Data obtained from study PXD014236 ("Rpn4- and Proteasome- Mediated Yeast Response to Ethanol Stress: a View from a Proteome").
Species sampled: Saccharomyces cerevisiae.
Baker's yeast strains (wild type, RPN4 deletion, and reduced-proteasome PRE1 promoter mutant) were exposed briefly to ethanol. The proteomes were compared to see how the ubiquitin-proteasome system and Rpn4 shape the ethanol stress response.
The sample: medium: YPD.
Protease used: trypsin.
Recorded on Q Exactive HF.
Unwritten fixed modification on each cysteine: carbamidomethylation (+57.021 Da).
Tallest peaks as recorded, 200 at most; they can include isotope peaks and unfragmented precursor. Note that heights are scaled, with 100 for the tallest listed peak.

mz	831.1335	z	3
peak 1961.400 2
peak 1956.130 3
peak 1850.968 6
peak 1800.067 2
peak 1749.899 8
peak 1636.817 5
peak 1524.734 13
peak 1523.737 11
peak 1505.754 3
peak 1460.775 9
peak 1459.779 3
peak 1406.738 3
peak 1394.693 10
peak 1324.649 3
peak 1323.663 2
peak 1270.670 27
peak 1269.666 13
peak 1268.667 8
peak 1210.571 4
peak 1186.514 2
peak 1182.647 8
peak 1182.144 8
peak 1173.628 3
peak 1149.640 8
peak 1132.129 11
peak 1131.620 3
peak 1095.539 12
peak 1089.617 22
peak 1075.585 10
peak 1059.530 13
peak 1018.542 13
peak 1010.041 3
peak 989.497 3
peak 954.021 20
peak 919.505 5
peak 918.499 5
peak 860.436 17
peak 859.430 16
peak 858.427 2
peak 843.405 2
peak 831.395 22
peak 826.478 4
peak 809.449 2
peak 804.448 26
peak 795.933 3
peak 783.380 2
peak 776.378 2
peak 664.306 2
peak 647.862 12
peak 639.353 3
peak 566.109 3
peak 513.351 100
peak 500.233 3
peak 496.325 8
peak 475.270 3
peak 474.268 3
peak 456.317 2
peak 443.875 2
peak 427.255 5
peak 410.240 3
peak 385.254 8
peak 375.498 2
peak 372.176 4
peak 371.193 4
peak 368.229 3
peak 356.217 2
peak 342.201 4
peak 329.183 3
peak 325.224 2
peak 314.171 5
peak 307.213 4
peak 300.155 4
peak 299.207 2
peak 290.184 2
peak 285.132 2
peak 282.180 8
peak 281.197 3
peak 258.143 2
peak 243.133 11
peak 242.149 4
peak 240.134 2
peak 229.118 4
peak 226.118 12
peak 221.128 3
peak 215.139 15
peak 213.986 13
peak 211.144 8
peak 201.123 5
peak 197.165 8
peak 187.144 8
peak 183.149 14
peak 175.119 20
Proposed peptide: KTLLEAIDAIEQPSRPTDKPLR (99%)
PTMs: none
Chemical formula: C109H187N31O35
Intensity explained: 40%
Backbone bonds with an ion: 11 of 21
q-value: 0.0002
Protein match: Elongation factor 1-alpha (TEF1, P02994)
Protein positions: 224-245
Precursor neutral mass: 2490.379 Da
Cleavage: one end was not made by the enzyme
Stretches of unproven order: I7-D8, A9-E11, Q12-R15, P16-D18, P20-L21
Marked peaks:
m/z 175.119: y(1)
m/z 300.155: int AID
m/z 314.171: int LEA
m/z 325.224: b(3)-18
m/z 356.217: int LLE
m/z 368.229: y(3)-17
m/z 371.193: int IEQ
m/z 385.254: y(3)
m/z 427.255: int LLEA
m/z 456.317: b(4)
m/z 496.325: y(4)-17
m/z 513.351: y(4)
m/z 639.353: y(11)-17^2+
m/z 647.862: y(11)^2+
m/z 795.933: y(14)-17^2+
m/z 804.448: y(14)^2+
m/z 809.449: y(7)-17
m/z 826.478: y(7)
m/z 918.499: y(16)^2+
m/z 954.021: y(17)^2+
m/z 1010.041: y(18)-17^2+
m/z 1018.542: y(18)^2+
m/z 1131.620: y(20)^2+
m/z 1149.640: y(10)-17
m/z 1173.628: y(21)-17^2+
m/z 1182.144: y(21)^2+
m/z 1182.647: y(21)^2+ isotope
m/z 1406.738: y(12)-17